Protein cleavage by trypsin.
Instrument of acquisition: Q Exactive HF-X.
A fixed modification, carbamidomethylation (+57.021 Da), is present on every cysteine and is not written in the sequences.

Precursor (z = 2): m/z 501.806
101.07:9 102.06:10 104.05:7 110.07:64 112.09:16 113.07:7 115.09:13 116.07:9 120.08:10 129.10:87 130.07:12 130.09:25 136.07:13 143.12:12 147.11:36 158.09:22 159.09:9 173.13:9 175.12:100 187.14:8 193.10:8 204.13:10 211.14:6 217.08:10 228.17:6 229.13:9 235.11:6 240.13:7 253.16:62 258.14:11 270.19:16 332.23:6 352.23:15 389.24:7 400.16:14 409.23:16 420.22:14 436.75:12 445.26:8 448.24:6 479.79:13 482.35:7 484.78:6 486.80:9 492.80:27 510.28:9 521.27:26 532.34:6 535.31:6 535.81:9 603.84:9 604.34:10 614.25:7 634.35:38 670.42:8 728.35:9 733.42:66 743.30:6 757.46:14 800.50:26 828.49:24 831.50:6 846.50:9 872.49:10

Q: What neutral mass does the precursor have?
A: Subtract 1.00728 from the m/z and multiply the result by 2: 1001.597 Da.

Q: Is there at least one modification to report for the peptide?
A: None.

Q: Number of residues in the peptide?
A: Residues: 8.

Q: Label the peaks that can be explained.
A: 147.11 y1, 420.22 y3, 521.27 y4, 733.42 y6, 846.50 y7, 270.19 b2, 482.35 b4, 670.42 b6, 129.10 y1-H2O, 130.09 y1-NH3, 828.49 y7-H2O, 253.16 b2-NH3, 492.80 precursor-H2O++, 112.09 immonium R-NH3, 159.09 immonium W

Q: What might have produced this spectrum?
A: RIIVTSWK (99%)

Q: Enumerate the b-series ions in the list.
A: b2, b4 and b6.

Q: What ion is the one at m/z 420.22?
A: The ion y3 gives the peak at m/z 420.22; it corresponds to the last 3 residues (SWK), charge 1+.

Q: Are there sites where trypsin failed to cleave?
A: Uncut after R1; total 1.

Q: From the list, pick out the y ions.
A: y1, y3, y4, y6 and y7.